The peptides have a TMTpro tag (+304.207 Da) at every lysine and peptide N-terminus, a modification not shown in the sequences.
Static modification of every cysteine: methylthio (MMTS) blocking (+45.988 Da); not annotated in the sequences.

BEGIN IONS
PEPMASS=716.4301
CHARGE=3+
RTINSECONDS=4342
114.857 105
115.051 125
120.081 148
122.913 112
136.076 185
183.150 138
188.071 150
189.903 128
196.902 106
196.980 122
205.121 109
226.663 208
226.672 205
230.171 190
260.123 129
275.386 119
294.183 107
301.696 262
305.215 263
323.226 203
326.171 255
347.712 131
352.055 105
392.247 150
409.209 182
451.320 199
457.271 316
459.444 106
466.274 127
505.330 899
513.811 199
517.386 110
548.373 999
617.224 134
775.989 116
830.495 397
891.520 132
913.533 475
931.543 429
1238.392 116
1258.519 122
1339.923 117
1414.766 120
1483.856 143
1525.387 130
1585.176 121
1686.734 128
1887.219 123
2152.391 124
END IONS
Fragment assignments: 548.373 y2 | 505.330 b2 | 913.533 b6-H2O | 931.543 b6 | 830.495 b5 | 305.215 intact tag | 326.171 int. PLD | 451.320 y1 | 392.247 b1 | 891.520 y5
Match: SLPLDTLLVDVEPK
Chance of being right: 99%
PTMs: only the fixed ones
Calculated monoisotopic mass: 2146.2746 Da
Error: -2.9 ppm
Matched intensity: 43%
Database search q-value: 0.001
Protein's organism: Homo sapiens
Precursor neutral mass: 2146.268 Da

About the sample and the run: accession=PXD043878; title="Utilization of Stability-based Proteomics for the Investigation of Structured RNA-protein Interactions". Source species: Homo sapiens. Recorded for this sample: strain: LNCaP; material: nuclear lysate. The protease used was trypsin. Fragmentation was carried out by HCD, with Orbitrap Exploris 480 as the instrument.